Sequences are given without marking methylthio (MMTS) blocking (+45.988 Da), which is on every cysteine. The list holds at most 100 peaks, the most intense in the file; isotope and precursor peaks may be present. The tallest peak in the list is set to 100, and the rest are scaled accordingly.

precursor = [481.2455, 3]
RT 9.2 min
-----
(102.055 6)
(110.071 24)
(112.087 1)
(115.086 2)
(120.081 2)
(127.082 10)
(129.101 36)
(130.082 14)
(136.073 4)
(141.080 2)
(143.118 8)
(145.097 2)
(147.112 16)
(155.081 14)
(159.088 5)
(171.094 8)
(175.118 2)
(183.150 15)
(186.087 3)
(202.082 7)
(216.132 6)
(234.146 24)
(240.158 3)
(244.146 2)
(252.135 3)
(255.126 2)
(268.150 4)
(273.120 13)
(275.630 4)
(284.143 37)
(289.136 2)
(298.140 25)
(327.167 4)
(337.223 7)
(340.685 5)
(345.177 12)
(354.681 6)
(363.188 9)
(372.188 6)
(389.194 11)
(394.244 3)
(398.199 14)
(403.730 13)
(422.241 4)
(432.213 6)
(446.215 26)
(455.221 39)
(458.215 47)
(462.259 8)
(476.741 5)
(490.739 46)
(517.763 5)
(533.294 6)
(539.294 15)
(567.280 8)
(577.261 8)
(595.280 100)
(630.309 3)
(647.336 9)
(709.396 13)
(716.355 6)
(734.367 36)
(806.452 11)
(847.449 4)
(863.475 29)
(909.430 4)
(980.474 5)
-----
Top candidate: RWDHISNAVESK
Est. probability: 99%
Molecular formula: C62H96N20O20; Mass error: +2.6 ppm; Intensity explained: 69%; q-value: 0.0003; Source protein: Lysophospholipase 3 (PLB3, Q08108); Position in protein: 204-215; Residues whose order the peaks leave open: R1-D3
Peak annotations:
- b4, 595.280
- b3, 458.215
- b8^2, 490.739
- b7^2, 455.221
- y1-H2O, 129.101
- y7, 734.367
- b7-H2O^2, 446.215
- b4^2, 298.140
- y2, 234.146
- imm H, 110.071
- y1, 147.112
- b6^2, 398.199
- internal-SNA, 273.120
- y3-H2O, 345.177
- b6-H2O^2, 389.194
- y3, 363.188
- y6, 647.336
- y4, 462.259
- b4-H2O, 577.261
- a4, 567.280
- internal-SN, 202.082
- y2-H2O, 216.132
- internal-SNAV, 372.188
- b5^2, 354.681
- y5, 533.294
- imm E, 102.055
- y7-H2O, 716.355
- b8, 980.474
- y8, 847.449
- b7, 909.430
- internal-NA, 186.087
- y6-NH3, 630.309
- b4-H2O^2, 289.136
- imm R-NH3, 112.087

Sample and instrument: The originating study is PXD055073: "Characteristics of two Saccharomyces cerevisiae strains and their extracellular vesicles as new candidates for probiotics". Source organism: Saccharomyces cerevisiae. Conditions of this sample: material: extracellular vesicles. Enzyme: trypsin. Acquisition instrument: Q Exactive.